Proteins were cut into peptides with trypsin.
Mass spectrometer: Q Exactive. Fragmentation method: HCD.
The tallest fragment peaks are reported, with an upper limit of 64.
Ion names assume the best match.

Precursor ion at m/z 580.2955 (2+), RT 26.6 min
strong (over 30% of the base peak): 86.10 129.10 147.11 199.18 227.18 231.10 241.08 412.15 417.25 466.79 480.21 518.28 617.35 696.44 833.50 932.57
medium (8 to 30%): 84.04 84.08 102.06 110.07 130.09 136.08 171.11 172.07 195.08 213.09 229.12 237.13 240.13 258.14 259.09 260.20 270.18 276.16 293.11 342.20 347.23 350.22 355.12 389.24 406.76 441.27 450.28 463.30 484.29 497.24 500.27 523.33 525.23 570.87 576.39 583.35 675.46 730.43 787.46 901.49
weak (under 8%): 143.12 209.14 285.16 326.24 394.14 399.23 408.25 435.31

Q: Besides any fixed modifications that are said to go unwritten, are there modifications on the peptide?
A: None.

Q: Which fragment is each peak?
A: 617.35 is y5; 147.11 is y1; 86.10 is Imm-L/I; 412.15 is b4-H2O; 231.10 is a2; 518.28 is y4; 241.08 is b2-H2O; 129.10 is y1-H2O; 901.49 is y8; 787.46 is y7; 389.24 is y3; 355.12 is b3-H2O; 276.16 is y2; 259.09 is b2; 130.09 is y1-NH3; 258.14 is y2-H2O; 102.06 is a1; 84.08 is Imm-K-NH3; 730.43 is y6; 84.04 is Imm-E-H2O; 500.27 is y4-H2O; 525.23 is b5-H2O; 270.18 is int. GIV; 342.20 is int. IVE; 399.23 is int. GIVE; 285.16 is int. NGI

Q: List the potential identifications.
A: EENGIVEIEK
Confidence: 99%
Lower-ranked matches: -
Probable co-eluting peptide: LIVHLVHSLK [z=2] - 227.18 is b2; 260.20 is y2; 326.24 is b3; 347.23 is y3; 463.30 is b4; 484.29 is y4; 576.39 is b5; 583.35 is y5; 696.44 is y6; 833.50 is y7; 932.57 is y8